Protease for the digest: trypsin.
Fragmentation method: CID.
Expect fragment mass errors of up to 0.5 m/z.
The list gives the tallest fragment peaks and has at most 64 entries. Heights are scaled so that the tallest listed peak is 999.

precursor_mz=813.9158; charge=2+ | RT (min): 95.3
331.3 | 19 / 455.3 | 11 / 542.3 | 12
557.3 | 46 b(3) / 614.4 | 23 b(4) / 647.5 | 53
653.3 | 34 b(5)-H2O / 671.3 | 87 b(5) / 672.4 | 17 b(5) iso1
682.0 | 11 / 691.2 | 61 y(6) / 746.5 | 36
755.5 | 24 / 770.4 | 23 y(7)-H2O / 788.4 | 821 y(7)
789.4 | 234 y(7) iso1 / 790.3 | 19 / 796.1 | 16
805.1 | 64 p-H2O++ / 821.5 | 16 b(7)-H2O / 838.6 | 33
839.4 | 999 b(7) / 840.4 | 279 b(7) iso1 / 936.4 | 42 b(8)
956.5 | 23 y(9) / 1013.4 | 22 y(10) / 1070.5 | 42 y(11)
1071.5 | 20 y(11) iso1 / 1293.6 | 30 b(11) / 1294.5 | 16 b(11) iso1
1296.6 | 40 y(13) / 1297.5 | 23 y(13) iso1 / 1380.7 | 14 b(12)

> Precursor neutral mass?
M = (m/z − 1.00728) × 2 = 1625.817 Da.

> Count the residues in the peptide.
It contains 14 residues.

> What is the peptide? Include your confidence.
(+229.16)-TPEGGPAPPPYSEV, high

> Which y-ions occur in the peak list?
y6, y7, y9, y10, y11 and y13.